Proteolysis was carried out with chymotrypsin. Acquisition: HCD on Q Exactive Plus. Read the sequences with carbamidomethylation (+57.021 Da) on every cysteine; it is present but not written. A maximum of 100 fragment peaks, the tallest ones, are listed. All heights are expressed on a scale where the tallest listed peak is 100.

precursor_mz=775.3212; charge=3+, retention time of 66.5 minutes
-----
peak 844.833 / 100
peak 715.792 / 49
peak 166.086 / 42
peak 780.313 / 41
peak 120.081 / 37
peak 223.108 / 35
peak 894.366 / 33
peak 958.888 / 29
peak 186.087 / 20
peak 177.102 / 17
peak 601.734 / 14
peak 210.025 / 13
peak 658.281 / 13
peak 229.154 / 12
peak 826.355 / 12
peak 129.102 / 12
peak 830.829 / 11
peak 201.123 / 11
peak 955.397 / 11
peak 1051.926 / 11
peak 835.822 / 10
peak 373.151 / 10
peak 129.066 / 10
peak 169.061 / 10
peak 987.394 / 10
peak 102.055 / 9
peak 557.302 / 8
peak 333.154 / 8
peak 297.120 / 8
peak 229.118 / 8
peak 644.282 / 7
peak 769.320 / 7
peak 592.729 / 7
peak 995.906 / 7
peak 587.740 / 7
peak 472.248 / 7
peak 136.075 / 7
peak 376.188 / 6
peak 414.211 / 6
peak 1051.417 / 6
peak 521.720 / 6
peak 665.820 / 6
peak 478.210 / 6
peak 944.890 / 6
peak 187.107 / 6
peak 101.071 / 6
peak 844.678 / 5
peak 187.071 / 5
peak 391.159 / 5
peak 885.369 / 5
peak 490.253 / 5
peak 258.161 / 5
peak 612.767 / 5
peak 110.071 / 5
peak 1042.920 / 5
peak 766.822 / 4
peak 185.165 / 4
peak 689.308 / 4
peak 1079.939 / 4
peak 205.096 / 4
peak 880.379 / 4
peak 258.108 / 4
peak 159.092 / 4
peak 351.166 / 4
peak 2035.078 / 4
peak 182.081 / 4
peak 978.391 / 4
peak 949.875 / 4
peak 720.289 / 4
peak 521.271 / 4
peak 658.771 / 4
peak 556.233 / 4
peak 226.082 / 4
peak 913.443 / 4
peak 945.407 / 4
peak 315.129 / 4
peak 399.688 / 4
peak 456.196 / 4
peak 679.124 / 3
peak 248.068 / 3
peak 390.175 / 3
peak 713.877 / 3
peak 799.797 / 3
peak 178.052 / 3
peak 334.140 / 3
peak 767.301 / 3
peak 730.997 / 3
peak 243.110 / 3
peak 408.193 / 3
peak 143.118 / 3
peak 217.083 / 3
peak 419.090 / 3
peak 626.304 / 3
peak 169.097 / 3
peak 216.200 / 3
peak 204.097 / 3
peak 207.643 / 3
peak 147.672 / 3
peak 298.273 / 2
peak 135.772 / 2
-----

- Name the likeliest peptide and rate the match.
  DVTRGCHESCLDEEVEGQGF
Confidence: 99%

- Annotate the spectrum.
  Q immonium (101.071), E immonium (102.055), H immonium (110.071), F immonium (120.081), y1+ (166.086), int. EG-H2O (169.061), int. GQ (186.087), int. EG (187.071), a2+ (187.107), int. VT (201.123), y2-H2O+ (205.096), int. ES (217.083), y2+ (223.108), int. LD (229.118), int. GQG (243.110), int. SC (248.068), int. EGQ-H2O (297.120), int. EGQ (315.129), y3-H2O+ (333.154), y3-NH3+ (334.140), y3+ (351.166), y4-H2O+ (390.175), y4-NH3+ (391.159), y4+ (408.193), b4+ (472.248), b8++ (478.210), b9++ (521.720), b10-H2O++ (592.729), b10++ (601.734), b11++ (658.281), b6+ (689.308), b12++ (715.792), parent-H2O+++ (769.320), b13++ (780.313), b7+ (826.355), b14-H2O++ (835.822), b14++ (844.833), b15-H2O++ (885.369), b15++ (894.366), b16-H2O++ (949.875), b8+ (955.397), b16++ (958.888), b17-H2O++ (978.391), b17++ (987.394), y17-H2O++ (995.906), b18-NH3++ (1042.920), b18++ (1051.417), b18++ isotope (1051.926), b19++ (1079.939)

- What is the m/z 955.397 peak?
  m/z 955.397 is assigned as b8+, that is, the first 8 residues (DVTRGCHE), charge 1+.

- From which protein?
  Tripeptidyl-peptidase 1 (TPP1, O14773), residues 517 to 536.

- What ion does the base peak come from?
  m/z: 844.833 | Ion: b14++ | Description: the first 14 residues (DVTRGCHESCLDEE), charge 2+

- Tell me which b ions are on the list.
  b4, b6, b7, b8, b9, b10, b11, b12, b13, b14, b15, b16, b17, b18 and b19.